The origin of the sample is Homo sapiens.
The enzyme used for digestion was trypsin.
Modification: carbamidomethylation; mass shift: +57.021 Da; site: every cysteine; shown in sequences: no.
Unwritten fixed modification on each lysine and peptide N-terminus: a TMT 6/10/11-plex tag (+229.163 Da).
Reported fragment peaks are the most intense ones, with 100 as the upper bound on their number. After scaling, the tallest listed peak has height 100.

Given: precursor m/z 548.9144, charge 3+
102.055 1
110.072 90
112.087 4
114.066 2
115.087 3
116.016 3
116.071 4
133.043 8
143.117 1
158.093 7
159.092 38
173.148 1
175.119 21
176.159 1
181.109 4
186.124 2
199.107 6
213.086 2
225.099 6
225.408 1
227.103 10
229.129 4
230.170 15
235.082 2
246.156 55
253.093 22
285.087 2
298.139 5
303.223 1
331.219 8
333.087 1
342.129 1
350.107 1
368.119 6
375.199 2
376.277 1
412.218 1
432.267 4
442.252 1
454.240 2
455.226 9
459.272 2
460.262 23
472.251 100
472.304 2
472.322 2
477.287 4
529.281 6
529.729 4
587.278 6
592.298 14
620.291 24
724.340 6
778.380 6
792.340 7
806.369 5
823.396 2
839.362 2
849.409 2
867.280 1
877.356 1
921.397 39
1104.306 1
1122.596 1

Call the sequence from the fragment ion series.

Converting the precursor at m/z 548.9144 (3+) to neutral mass gives 1643.721 Da.

y ions read from the C-terminal end; the starting point is water plus a proton (19.018):
y1 175.119: +156.101 = R
y2 246.156: +71.037 = A
y3 375.199: +129.043 = E
y4 472.251: +97.052 = P
y5 587.278: +115.027 = D
y6 724.340: +137.062 = H
y7 839.362: +115.022 = D
The gap from the last y ion to the whole peptide (MH+) is 805.37, which corresponds to a gap of unknown composition

From the N-terminus, the b series, with one proton (1.007) as its origin:
b1 331.219: +330.212 = T with the terminal +229.16
b2 460.262: +129.043 = E
b3 620.291: +160.029 = C(+57.02)
b4 806.369: +186.078 = W
b5 921.397: +115.028 = D

The peptide matched here is TECWDHDPEAR; its mass is calculated as 1643.720 Da.

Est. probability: 0.99
Labelled peaks: Imm-E at 102.055, Imm-H at 110.072, Imm-R-NH3 at 112.087, Imm-C(cam) at 133.043, y1-NH3 at 158.093, Imm-W at 159.092, y1 at 175.119, int PE-CO at 199.107, int DP at 213.086, int DH-CO at 225.099, int PE at 227.103, y2-NH3 at 229.129, whole tag at 230.170, y2 at 246.156, int DH at 253.093, int PEA at 298.139, a1 at 303.223, b1 at 331.219, int DPE at 342.129, int DHD at 368.119, y3 at 375.199, a2 at 432.267, b2-H2O at 442.252, y4-H2O at 454.240, y4-NH3 at 455.226, b2 at 460.262, y4 at 472.251, b6++ at 529.729, y5 at 587.278, a3 at 592.298, b3 at 620.291, y6 at 724.340, a4 at 778.380, b4 at 806.369, y7 at 839.362, b5 at 921.397